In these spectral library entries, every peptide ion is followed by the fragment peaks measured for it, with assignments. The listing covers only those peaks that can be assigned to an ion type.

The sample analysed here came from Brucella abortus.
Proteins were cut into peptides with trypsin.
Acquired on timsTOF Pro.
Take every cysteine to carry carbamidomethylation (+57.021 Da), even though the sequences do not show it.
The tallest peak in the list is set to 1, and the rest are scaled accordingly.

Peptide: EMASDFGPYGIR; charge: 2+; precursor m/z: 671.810
233.095 (0.131) a2 / 261.094 (0.060) b2 / 332.127 (0.302) b3 / 345.223 (0.180) y3 / 516.175 (0.100) b5-H2O / 541.773 (0.071) y10++ / 598.786 (0.068) y11-NH3++ / 605.338 (0.499) y5 /
662.363 (1.000) y6 / 809.433 (0.777) y7 / 924.464 (0.209) y8 / 1011.494 (0.356) y9 / 1082.526 (0.631) y10
Estimated confidence: 99%